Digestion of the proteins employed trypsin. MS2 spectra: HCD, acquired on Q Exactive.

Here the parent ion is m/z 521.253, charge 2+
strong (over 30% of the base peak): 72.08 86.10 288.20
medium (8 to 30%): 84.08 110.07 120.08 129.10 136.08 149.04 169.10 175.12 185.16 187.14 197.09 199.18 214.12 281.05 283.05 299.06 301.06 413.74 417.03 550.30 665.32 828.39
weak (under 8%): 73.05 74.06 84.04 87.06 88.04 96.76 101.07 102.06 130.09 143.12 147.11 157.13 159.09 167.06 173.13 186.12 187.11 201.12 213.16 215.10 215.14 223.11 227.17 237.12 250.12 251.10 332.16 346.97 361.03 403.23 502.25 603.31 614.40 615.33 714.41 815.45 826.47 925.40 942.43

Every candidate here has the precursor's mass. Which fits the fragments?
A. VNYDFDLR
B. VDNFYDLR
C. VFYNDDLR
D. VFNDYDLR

Option A. The b and y ion matches total 8 for A, 5 for B, 4 for C and 4 for D.

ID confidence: confident
Fragment assignments:
72.08 → immonium V
86.10 → immonium L/I
87.06 → immonium N
88.04 → immonium D
120.08 → immonium F
136.08 → immonium Y
175.12 → y1
186.12 → a2
197.09 → b2-NH3
214.12 → b2
288.20 → y2
403.23 → y3
550.30 → y4
665.32 → y5
828.39 → y6
925.40 → y7-NH3
942.43 → y7